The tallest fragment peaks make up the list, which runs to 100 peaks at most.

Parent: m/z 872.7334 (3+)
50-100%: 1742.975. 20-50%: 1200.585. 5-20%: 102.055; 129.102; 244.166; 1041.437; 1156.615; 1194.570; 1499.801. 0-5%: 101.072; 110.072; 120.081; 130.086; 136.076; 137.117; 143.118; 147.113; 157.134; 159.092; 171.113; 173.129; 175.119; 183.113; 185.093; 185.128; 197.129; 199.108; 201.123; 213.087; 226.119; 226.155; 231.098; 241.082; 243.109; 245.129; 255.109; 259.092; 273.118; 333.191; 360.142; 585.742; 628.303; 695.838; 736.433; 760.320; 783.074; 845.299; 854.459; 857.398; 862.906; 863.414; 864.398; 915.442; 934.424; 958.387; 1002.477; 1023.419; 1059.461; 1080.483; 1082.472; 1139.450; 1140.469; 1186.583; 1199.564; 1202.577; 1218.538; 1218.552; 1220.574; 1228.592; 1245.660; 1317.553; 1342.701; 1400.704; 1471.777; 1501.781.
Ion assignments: 628.30 [y5]; 915.44 [y8 +STV]; 1002.48 [y9 +S]; 1200.59 [y11 +PT]; 958.39 [b8]; 1059.46 [b9 +T]; 1317.55 [b11 +EE]; 137.12 [y1-H2O]; 1041.44 [b9-H2O]; 101.07 [a1]; 102.06 [imm. E]
Rank 1: QAEEEEELTEEVPTSSTVENTEK(+8), probability 0.80

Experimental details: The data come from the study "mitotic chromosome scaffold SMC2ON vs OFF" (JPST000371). The sample was sourced from Gallus gallus. Sample conditions: material: mitotic chromosome scaffold; silac mix: SMC2 on versus SMC2 off. The digest was prepared with trypsin. Recorded on LTQ Orbitrap Velos.